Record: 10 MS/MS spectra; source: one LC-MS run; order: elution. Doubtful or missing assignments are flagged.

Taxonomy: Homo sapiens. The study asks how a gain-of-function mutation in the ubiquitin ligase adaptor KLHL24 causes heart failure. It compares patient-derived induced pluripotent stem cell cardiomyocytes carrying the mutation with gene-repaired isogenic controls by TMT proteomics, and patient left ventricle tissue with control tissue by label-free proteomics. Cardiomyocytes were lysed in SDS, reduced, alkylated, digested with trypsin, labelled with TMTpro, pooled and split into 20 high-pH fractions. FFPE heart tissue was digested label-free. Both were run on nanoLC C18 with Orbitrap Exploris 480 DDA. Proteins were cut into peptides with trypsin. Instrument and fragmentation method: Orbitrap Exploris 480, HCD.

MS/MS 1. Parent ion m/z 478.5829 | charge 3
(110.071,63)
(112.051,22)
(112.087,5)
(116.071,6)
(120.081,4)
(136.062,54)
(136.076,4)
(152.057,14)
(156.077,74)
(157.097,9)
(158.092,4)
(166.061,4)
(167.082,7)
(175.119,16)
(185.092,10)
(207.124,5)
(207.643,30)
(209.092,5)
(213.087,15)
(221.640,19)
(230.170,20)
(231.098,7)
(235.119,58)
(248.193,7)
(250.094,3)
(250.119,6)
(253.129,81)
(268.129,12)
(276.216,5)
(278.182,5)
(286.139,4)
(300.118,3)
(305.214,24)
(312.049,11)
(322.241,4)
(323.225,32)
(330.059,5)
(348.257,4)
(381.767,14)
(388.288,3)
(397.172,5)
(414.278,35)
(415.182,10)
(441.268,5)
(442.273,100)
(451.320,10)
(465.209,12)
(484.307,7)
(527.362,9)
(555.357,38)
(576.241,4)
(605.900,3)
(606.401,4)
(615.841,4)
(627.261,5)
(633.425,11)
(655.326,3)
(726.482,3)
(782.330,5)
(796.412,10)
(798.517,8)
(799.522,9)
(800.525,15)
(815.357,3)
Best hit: [TMTpro]-HLPSTEPDPH 99%
Monoisotopic mass: 1432.7271 Da
Bonds covered: 6 of 9
Species: Homo sapiens
Termini: one end was not made by the enzyme
Residues whose order the peaks leave open: S4-E6, P7-D8
Ion assignments: 110.071 [imm(H)] | 156.077 [y1] | 157.097 [internal-PS-CO] | 167.082 [internal-PS-H2O] | 185.092 [internal-PS] | 213.087 [internal-PD] | 221.640 [b1++] | 231.098 [internal-TE] | 235.119 [y2-H2O] | 253.129 [y2] | 268.129 [internal-PST-H2O] | 278.182 [b2++] | 286.139 [internal-PST] | 305.214 [whole tag] | 414.278 [a1] | 415.182 [internal-PSTE] | 442.273 [b1] | 465.209 [y4] | 527.362 [a2] | 555.357 [b2] | 576.241 [y5-H2O] | 627.261 [internal-PSTEPD] | 782.330 [y7]

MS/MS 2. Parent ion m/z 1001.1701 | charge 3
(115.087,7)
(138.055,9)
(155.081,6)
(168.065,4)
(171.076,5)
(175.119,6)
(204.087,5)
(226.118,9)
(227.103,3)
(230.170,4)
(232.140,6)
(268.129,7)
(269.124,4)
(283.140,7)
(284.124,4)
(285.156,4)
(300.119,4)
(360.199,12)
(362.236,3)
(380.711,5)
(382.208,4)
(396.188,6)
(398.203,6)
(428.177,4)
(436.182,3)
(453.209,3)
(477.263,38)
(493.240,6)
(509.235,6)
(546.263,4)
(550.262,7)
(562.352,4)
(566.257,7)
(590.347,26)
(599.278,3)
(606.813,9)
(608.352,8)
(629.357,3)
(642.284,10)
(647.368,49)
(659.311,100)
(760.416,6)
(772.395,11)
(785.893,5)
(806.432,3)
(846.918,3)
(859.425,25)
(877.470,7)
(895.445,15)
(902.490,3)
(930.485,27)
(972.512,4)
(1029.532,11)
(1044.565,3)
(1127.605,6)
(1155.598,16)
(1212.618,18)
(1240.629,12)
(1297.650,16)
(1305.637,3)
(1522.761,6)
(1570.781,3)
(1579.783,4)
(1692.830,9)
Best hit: [TMTpro]-GDIGP[Oxidation]P[Oxidation]GPQGPP[Oxidation]GPQGPNGLSIP[Oxidation]GEQGR 75%
Ion assignments: 155.081 [internal-GP] | 171.076 [internal-GP[Oxidation]] | 175.119 [y1] | 226.118 [internal-PQ] | 227.103 [internal-P[Oxidation]P[Oxidation]] | 232.140 [y2] | 268.129 [internal-P[Oxidation]GP] | 269.124 [internal-GPN] | 283.140 [internal-GPQ] | 284.124 [internal-GP[Oxidation]P[Oxidation]] | 285.156 [internal-NGL] | 300.119 [internal-P[Oxidation]GE] | 360.199 [y3] | 362.236 [b1] | 382.208 [internal-PNGL] | 396.188 [internal-P[Oxidation]GPQ] | 428.177 [internal-P[Oxidation]GEQ] | 453.209 [internal-P[Oxidation]GPQG] | 477.263 [b2] | 493.240 [internal-PQGPP[Oxidation]] | 509.235 [internal-P[Oxidation]P[Oxidation]GPQ] | 546.263 [y5] | 550.262 [internal-P[Oxidation]GPQGP] | 562.352 [a3] | 566.257 [internal-P[Oxidation]P[Oxidation]GPQG] | 590.347 [b3] | 629.357 [b4-H2O] | 642.284 [y6-NH3] | 647.368 [b4] | 659.311 [y6] | 760.416 [b5] | 772.395 [y7] | 846.918 [y17++] | 859.425 [y8] | 895.445 [y18++] | 902.490 [a7] | 930.485 [b7] | 972.512 [y9] | 1029.532 [y10] | 1127.605 [a9] | 1155.598 [b9] | 1212.618 [b10] | 1240.629 [y12] | 1297.650 [y13] | 1522.761 [y15] | 1579.783 [y16] | 1692.830 [y17]

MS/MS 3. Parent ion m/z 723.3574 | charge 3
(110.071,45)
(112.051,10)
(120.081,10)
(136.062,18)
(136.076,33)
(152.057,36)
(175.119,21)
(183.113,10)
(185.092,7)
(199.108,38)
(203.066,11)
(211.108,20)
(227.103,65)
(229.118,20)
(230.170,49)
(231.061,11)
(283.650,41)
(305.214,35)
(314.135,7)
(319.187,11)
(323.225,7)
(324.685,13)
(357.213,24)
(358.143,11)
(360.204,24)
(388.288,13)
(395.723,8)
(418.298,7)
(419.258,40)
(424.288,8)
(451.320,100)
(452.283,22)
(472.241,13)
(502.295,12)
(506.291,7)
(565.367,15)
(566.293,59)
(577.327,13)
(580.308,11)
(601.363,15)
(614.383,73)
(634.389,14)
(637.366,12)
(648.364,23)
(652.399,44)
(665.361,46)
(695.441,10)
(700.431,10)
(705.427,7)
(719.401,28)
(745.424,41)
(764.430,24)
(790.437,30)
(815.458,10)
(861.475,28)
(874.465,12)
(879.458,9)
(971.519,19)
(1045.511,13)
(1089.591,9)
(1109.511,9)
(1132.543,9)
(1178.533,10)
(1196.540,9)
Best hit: [TMTpro]-NM[Oxidation]VVDDDSPEMYK[TMTpro] isolated at M+1 99%
Monoisotopic mass: 2166.0470 Da
Bonds covered: 11 of 12
Species: Homo sapiens
Residues whose order the peaks leave open: none
Ion assignments: 136.076 [imm(Y)] | 305.214 [whole tag] | 314.135 [internal-SPE] | 358.143 [internal-PEM] | 419.258 [b1] | 451.320 [y1] | 502.295 [b2-CH4SO] | 566.293 [b2] | 601.363 [b3-CH4SO] | 614.383 [y2] | 637.366 [a3] | 665.361 [b3] | 700.431 [b4-CH4SO] | 745.424 [y3] | 764.430 [b4] | 815.458 [b5-CH4SO] | 874.465 [y4] | 879.458 [b5] | 971.519 [y5] | 1045.511 [b7-CH4SO] | 1109.511 [b7] | 1132.543 [b8-CH4SO] | 1178.533 [b8-H2O] | 1196.540 [b8]

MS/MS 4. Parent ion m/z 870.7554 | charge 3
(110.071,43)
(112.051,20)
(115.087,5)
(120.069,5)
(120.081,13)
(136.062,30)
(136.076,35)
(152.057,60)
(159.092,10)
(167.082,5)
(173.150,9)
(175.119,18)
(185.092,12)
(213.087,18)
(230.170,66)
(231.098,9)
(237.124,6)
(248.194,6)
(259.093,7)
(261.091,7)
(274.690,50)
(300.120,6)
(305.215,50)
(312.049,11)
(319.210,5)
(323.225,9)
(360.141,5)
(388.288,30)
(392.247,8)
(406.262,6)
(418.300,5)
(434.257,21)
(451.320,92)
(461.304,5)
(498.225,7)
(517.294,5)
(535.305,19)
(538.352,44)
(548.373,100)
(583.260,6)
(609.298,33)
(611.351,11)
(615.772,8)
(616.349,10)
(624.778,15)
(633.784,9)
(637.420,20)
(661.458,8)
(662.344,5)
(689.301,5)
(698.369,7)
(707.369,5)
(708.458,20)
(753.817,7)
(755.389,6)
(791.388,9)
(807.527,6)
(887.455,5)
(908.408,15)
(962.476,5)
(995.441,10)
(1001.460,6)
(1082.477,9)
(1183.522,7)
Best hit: [TMTpro]-C[Carbamidomethyl]GSPSDSSTTEEMEVAVSK[TMTpro] isolated at M+1 99%
Monoisotopic mass: 2608.2493 Da
Bonds covered: 10 of 18
Species: Homo sapiens
Residues whose order the peaks leave open: C1-S3, P4-D6, T10-E14
Ion assignments: 300.120 [internal-PSD] | 305.215 [whole tag] | 319.210 [y3++] | 360.141 [internal-TEE] | 451.320 [y1] | 538.352 [y2] | 609.298 [b3] | 637.420 [y3] | 708.458 [y4] | 755.389 [y11-H2O++] | 807.527 [y5] | 908.408 [b6] | 995.441 [b7] | 1082.477 [b8] | 1183.522 [b9]

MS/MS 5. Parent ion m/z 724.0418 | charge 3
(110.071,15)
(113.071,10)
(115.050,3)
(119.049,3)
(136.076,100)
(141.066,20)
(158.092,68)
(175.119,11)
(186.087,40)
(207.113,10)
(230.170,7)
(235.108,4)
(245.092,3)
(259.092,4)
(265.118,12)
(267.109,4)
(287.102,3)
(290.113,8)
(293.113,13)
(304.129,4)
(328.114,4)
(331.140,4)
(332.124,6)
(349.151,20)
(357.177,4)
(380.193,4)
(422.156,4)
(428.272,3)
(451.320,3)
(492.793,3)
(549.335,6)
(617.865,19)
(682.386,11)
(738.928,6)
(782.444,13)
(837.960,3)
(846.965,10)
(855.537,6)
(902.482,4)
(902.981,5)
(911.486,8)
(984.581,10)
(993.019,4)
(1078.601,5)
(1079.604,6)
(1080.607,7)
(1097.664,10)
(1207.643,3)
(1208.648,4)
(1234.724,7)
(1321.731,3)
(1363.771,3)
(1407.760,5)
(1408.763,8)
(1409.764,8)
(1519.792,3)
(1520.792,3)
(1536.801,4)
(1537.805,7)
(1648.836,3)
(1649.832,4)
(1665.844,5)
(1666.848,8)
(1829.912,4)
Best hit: NAYEESLEHLETFK[TMTpro]R 99%
Monoisotopic mass: 2169.1027 Da
Bonds covered: 11 of 14
Residues whose order the peaks leave open: N1-A2, T12-K14
Ion assignments: 110.071 [imm(H)] | 136.076 [imm(Y)] | 158.092 [a2] | 175.119 [y1] | 186.087 [b2] | 207.113 [internal-AY-CO] | 235.108 [internal-AY] | 259.092 [internal-EE] | 265.118 [internal-YE-CO] | 267.109 [internal-EH] | 293.113 [internal-YE] | 331.140 [b3-H2O] | 332.124 [b3-NH3] | 349.151 [b3] | 380.193 [internal-LEH] | 422.156 [internal-YEE] | 428.272 [y4++] | 492.793 [y5++] | 549.335 [y6++] | 617.865 [y7++] | 682.386 [y8++] | 738.928 [y9++] | 782.444 [y10++] | 837.960 [y11-H2O++] | 846.965 [y11++] | 855.537 [y4] | 902.482 [y12-H2O++] | 902.981 [y12-NH3++] | 911.486 [y12++] | 984.581 [y5] | 993.019 [y13++] | 1097.664 [y6] | 1234.724 [y7] | 1363.771 [y8]

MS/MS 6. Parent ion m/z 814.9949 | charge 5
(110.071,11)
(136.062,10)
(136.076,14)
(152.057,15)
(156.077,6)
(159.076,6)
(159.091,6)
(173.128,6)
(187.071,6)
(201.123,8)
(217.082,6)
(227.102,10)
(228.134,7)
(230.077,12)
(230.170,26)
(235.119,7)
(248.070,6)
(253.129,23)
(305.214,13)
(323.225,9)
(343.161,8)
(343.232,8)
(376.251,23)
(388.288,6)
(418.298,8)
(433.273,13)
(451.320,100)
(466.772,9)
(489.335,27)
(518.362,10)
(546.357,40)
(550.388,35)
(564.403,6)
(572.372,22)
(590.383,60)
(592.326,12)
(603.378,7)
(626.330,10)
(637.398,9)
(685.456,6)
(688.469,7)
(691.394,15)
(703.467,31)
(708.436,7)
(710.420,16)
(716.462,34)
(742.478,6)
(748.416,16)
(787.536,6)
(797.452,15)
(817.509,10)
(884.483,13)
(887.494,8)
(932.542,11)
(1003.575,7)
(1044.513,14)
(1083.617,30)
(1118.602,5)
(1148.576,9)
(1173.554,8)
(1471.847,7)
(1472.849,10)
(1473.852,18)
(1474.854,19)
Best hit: [TMTpro]-ALTINDADDTDAGTYTVTVENANNLEC[Carbamidomethyl]SSC[Carbamidomethyl]VK[TMTpro] isolated at M+1 80%
Ion assignments: 136.076 [imm(Y)] | 159.076 [internal-GT] | 173.128 [internal-TV-CO] | 187.071 [internal-DA] | 201.123 [internal-TV] | 217.082 [internal-DT] | 228.134 [internal-IN] | 230.077 [internal-ND] | 248.070 [internal-C[Carbamidomethyl]S] | 305.214 [whole tag] | 343.161 [internal-IND] | 376.251 [b1] | 451.320 [y1] | 489.335 [b2] | 550.388 [y2] | 572.372 [b3-H2O] | 590.383 [b3] | 685.456 [b4-H2O] | 703.467 [b4] | 710.420 [y3] | 797.452 [y4] | 817.509 [b5] | 884.483 [y5] | 932.542 [b6] | 1003.575 [b7] | 1044.513 [y6] | 1118.602 [b8] | 1173.554 [y7]

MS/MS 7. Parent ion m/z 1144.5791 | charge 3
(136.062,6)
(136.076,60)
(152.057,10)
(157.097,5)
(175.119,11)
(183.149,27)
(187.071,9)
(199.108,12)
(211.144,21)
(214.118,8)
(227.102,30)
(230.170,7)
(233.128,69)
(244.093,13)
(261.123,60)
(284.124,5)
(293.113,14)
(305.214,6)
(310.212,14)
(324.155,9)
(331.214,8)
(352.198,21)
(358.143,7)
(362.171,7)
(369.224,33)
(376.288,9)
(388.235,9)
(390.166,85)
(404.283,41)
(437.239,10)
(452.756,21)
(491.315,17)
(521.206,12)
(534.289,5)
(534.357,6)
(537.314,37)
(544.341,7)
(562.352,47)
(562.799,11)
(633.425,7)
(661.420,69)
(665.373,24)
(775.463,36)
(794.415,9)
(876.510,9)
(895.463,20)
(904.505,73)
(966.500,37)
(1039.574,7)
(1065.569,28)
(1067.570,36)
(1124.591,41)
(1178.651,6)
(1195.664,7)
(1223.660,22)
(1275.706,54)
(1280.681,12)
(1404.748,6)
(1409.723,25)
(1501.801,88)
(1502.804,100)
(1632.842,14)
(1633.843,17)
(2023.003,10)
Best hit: [TMTpro]-VSAVNEYGVGEPYEMPEPIVATEQPAPPR isolated at M+1 99%
Monoisotopic mass: 3429.7087 Da
Bonds covered: 24 of 28
Species: Homo sapiens
Residues whose order the peaks leave open: P12-E14, P25-A26
Ion assignments: 136.076 [imm(Y)] | 157.097 [internal-GV] | 175.119 [y1] | 183.149 [internal-PI-CO] | 187.071 [internal-GE] | 199.108 [internal-EP-CO] | 211.144 [internal-PI] | 214.118 [internal-VN] | 227.102 [internal-EP] | 233.128 [internal-PY-CO] | 244.093 [internal-NE] | 261.123 [internal-PY] | 284.124 [internal-GEP] | 293.113 [internal-EY] | 305.214 [whole tag] | 310.212 [internal-PIV] | 324.155 [internal-PEP] | 352.198 [y3-NH3] | 358.143 [internal-EMP] | 369.224 [y3] | 376.288 [a1] | 390.166 [internal-EPY] | 404.283 [b1] | 437.239 [internal-PEPI] | 491.315 [b2] | 521.206 [internal-PYEM] | 534.357 [a3] | 537.314 [y5] | 544.341 [b3-H2O] | 562.352 [b3] | 633.425 [a4] | 661.420 [b4] | 665.373 [y6] | 775.463 [b5] | 794.415 [y7] | 876.510 [a6] | 895.463 [y8] | 904.505 [b6] | 966.500 [y9] | 1039.574 [a7] | 1065.569 [y10] | 1067.570 [b7] | 1124.591 [b8] | 1178.651 [y11] | 1195.664 [a9] | 1223.660 [b9] | 1275.706 [y12] | 1280.681 [b10] | 1404.748 [y13] | 1409.723 [b11] | 1501.801 [y14] | 1502.804 [y14 M+1] | 1632.842 [y15] | 1633.843 [y15 M+1]

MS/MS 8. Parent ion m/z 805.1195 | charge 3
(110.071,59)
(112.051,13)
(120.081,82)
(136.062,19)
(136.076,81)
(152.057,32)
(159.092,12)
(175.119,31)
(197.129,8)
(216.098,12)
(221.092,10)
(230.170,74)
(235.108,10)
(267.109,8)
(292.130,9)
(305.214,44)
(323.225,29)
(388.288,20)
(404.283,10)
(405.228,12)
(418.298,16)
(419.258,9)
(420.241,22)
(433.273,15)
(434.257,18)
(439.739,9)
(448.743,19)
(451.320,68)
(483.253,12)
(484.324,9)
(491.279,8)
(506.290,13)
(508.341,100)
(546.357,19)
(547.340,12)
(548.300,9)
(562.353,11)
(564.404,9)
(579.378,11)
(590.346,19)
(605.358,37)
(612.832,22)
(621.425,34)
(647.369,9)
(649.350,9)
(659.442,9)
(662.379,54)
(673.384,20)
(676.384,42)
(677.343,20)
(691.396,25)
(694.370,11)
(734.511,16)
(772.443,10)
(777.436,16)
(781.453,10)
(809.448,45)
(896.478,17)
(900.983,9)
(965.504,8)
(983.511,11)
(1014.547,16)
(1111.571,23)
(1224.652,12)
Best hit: [TMTpro]-NSVGFSSQLYGYALLGK[TMTpro] isolated at M+1 99%
Monoisotopic mass: 2411.3346 Da
Bonds covered: 13 of 16
Species: Homo sapiens
Residues whose order the peaks leave open: Y10-A13
Ion assignments: 120.081 [imm(F)] | 136.076 [imm(Y)] | 216.098 [internal-SQ] | 221.092 [internal-YG] | 235.108 [internal-FS] | 292.130 [internal-GFS] | 305.214 [whole tag] | 419.258 [b1] | 451.320 [y1] | 506.290 [b2] | 508.341 [y2] | 605.358 [b3] | 621.425 [y3] | 662.379 [b4] | 734.511 [y4] | 781.453 [a5] | 809.448 [b5] | 896.478 [b6] | 965.504 [b7-H2O] | 983.511 [b7] | 1111.571 [b8] | 1224.652 [b9]

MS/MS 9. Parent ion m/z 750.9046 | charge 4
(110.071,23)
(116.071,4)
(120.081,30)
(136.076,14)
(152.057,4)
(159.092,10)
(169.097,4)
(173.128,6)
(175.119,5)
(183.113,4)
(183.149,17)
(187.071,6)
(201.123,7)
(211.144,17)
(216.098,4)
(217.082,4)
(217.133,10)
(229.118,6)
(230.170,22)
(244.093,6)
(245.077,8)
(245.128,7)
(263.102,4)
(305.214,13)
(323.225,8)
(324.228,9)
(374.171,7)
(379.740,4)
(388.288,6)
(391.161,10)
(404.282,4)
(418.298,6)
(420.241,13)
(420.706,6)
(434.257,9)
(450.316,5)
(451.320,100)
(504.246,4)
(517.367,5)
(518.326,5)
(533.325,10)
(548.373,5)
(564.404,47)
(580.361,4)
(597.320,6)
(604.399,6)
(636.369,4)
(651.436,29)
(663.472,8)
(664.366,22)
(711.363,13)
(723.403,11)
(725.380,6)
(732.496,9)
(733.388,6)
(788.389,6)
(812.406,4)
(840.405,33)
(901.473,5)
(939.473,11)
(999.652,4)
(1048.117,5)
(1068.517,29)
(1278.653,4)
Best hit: [TMTpro]-EYNEVEPIILSVGEEDEVSIK[TMTpro] isolated at M+1 99%
Monoisotopic mass: 2998.5884 Da
Bonds covered: 10 of 20
Species: Homo sapiens
Residues whose order the peaks leave open: P7-I8, I9-V18
Ion assignments: 136.076 [imm(Y)] | 173.128 [internal-LS-CO] | 183.113 [internal-LS-H2O] | 183.149 [internal-PI-CO] | 187.071 [internal-GE] | 201.123 [internal-LS] | 211.144 [internal-PI] | 216.098 [internal-NE-CO] | 217.082 [internal-ED-CO] | 229.118 [internal-EV] | 244.093 [internal-NE] | 245.077 [internal-ED] | 305.214 [whole tag] | 324.228 [internal-PII] | 434.257 [b1] | 451.320 [y1] | 564.404 [y2] | 597.320 [b2] | 651.436 [y3] | 711.363 [b3] | 732.496 [y4-H2O] | 812.406 [a4] | 840.405 [b4] | 939.473 [b5] | 1068.517 [b6] | 1278.653 [b8]

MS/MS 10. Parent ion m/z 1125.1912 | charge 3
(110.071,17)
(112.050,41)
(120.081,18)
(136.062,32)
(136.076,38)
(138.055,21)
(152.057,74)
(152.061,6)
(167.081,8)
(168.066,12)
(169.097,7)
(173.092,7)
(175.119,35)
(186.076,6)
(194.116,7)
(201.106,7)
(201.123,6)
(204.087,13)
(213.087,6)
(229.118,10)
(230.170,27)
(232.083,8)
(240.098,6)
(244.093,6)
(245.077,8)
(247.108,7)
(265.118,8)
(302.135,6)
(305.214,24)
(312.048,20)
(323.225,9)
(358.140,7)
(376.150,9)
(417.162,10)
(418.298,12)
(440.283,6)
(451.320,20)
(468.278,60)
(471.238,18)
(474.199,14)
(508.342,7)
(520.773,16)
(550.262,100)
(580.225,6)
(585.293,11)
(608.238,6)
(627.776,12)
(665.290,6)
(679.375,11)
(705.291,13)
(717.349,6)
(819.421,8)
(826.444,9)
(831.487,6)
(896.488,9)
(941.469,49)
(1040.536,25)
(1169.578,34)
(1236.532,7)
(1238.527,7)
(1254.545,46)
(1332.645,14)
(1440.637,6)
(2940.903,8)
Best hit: [TMTpro]-YPNFDVEYTAEDLASVPPMTYDPYDR isolated at M+1 90%
Monoisotopic mass: 3371.5505 Da
Bonds covered: 12 of 25
Species: Homo sapiens
Residues whose order the peaks leave open: P2-N3, T9-A14, S15-V16, P17-Y21, P23-D25
Ion assignments: 120.081 [imm(F)] | 136.076 [imm(Y)] | 173.092 [internal-TA] | 175.119 [y1] | 201.123 [internal-VE-CO] | 213.087 [internal-DP] | 229.118 [internal-VE] | 245.077 [internal-ED] | 247.108 [internal-YT-H2O] | 265.118 [internal-YT] | 302.135 [internal-TAE] | 305.214 [whole tag] | 376.150 [internal-YDP] | 417.162 [internal-TAED] | 440.283 [a1] | 468.278 [b1] | 474.199 [internal-PNFD] | 550.262 [y4] | 608.238 [internal-PMTYD] | 627.776 [y10++] | 665.290 [y5] | 679.375 [b3] | 705.291 [internal-PPMTYD] | 826.444 [b4] | 941.469 [b5] | 1040.536 [b6] | 1169.578 [b7] | 1236.532 [y10-H2O] | 1254.545 [y10] | 1332.645 [b8] | 1440.637 [y12]